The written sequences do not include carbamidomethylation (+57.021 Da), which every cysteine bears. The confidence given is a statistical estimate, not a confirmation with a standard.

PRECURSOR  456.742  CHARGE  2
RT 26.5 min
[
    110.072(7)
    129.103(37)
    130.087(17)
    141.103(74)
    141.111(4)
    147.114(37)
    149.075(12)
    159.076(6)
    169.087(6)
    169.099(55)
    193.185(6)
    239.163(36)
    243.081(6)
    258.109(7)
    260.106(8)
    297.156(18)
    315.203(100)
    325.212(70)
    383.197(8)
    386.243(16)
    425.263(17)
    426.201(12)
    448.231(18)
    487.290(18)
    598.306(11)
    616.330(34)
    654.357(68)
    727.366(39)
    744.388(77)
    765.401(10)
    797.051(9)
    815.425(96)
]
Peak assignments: [(129.103, "y1-H2O"), (130.087, "y1-NH3"), (141.103, "a2"), (147.114, "y1"), (169.099, "b2"), (258.109, "internal QE"), (297.156, "b3"), (315.203, "y3"), (386.243, "y4"), (426.201, "b4"), (448.231, "parent-NH3^2"), (487.290, "y5"), (616.330, "y6"), (727.366, "y7-NH3"), (744.388, "y7"), (815.425, "y8")]
Proposed peptide: PAQETAPAK (99%)
Mods: none | Monoisotopic mass: 911.4712 Da | Share of listed intensity explained: 70% | Cleavages seen: 7 of 8 | Neutral mass: 911.469 Da | Order taken from the database: P7-A8

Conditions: Organism: Homo sapiens. Fragmentation | HCD.